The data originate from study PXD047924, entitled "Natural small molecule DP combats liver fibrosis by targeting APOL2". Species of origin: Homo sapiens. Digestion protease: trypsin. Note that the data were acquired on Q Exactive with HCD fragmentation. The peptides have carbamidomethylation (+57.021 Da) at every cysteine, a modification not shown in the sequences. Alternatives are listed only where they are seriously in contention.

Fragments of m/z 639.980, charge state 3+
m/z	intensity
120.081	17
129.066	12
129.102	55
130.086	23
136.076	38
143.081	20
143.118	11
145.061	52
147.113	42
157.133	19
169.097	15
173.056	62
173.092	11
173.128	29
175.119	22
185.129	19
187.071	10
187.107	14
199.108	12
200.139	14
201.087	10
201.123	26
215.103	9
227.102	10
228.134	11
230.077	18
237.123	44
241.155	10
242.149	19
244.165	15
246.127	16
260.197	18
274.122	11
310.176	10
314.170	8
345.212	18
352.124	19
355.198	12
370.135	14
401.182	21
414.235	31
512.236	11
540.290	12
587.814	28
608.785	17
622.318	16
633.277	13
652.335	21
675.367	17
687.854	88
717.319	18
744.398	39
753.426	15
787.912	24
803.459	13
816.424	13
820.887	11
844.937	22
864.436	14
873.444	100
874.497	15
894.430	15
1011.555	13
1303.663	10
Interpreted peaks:
147.113: y1 +K
260.197: y2 +L
675.367: y6
803.459: y7 +K
874.497: y8 +A
1011.555: y9 +H
587.814: y10 2+ +Y
1303.663: y11 +E
652.335: y11 2+
687.854: y12 2+ +A
744.398: y13 2+ +L
787.912: y14 2+ +S
816.424: y15 2+ +G
844.937: y16 2+ +G
873.444: y17 2+ +G
173.056: b1 +[Carbamyl]-E
230.077: b2 +G
129.102: y1-H2O
130.086: y1-NH3
864.436: y17-H2O 2+
145.061: a1
157.133: LA-CO internal
173.092: AE-CO internal
173.128: SL-CO internal
185.129: LA internal
200.139: AK internal
201.087: AE internal
201.123: SL internal
242.149: QL internal
314.170: LAE internal
136.076: immonium Y
Sequences that fit:
#1 [Carbamyl]-EGGGSLAEYHAKASEQLK | probable
PTMs: carbamylation on the N-terminus
Molecular formula: C81H128N24O30
Theoretical neutral mass: 1916.9228 Da
Bond coverage: 14 of 17
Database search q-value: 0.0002
From protein: Apolipoprotein A-I (APOA1, P15497)
Protein positions: 206-223
Taxon: Bos taurus
Observed mass: 1916.918 Da
Order taken from the database: A13-Q16